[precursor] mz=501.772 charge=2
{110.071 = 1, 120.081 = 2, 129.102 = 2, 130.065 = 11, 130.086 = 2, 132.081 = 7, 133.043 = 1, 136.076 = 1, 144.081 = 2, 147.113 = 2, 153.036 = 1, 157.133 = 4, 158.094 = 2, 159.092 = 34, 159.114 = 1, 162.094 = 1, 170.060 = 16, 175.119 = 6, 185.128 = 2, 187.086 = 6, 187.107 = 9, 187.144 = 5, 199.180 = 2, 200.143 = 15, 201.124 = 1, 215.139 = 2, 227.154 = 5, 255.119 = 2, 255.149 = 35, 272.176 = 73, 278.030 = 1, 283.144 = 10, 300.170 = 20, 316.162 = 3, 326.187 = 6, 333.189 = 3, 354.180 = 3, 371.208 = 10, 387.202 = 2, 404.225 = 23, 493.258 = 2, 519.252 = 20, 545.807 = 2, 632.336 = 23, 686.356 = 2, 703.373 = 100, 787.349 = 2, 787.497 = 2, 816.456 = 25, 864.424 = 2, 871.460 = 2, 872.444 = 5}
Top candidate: WLAIDASAR, very strong, 99%
Modifications: none; Monoisotopic mass: 1001.5294 Da; Matched intensity: 68%; Measured neutral mass: 1001.529 Da
Explained peaks: 157.133 is int LA-28 | 158.094 is y1-17 | 159.092 is imm W | 175.119 is y1 | 185.128 is int LA | 272.176 is a2 | 300.170 is b2 | 316.162 is y3-17 | 333.189 is y3 | 371.208 is b3 | 387.202 is y4-17 | 404.225 is y4 | 493.258 is parent-17^2 | 519.252 is y5 | 632.336 is y6 | 703.373 is y7 | 816.456 is y8

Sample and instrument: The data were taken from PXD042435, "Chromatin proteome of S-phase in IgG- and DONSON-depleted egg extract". The sample is from Xenopus laevis. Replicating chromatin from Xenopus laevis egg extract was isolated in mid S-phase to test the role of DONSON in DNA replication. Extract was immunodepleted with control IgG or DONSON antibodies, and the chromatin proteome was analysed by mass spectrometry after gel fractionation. Conditions of this sample: material: egg extract replicating chromatin; fraction: band 06. Proteins were digested with trypsin. Tandem mass spectra were obtained on Orbitrap Fusion Lumos.